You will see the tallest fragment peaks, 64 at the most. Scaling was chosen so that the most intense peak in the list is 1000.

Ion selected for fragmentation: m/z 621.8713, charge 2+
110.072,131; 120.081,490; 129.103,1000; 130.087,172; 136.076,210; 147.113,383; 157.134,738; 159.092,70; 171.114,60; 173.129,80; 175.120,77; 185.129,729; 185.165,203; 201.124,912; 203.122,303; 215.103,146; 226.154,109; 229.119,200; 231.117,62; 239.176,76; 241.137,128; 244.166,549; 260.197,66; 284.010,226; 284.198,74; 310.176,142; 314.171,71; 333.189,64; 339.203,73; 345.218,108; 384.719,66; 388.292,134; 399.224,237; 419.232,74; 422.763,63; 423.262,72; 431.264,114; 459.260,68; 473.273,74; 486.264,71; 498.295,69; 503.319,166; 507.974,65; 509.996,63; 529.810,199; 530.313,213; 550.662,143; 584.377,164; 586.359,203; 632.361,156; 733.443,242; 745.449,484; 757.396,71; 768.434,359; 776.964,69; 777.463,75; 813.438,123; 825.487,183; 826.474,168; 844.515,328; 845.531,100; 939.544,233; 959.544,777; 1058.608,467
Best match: ALVDVLEDKLK
Confidence in the match: uncertain, 50%
Lower-ranked matches: ALVDVIEDKLK (uncertain, 50%)
The I/L forms fit the peaks equally well.
Observed mass: 1241.728 Da
Fragment matches under the best match: 129.10 -> y1-H2O, 130.09 -> y1-NH3, 147.11 -> y1, 157.13 -> a2, 185.13 -> b2, 260.20 -> y2, 284.20 -> b3, 314.17 -> internal VDV, 388.29 -> y3, 399.22 -> b4, 422.76 -> y7++, 498.30 -> b5, 503.32 -> y4, 529.81 -> y9++, 530.31 -> y9++ isotope, 586.36 -> y10++, 632.36 -> y5, 745.45 -> y6, 844.52 -> y7, 959.54 -> y8, 1058.61 -> y9

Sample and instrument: The material is from Homo sapiens. Fragmentation method: HCD.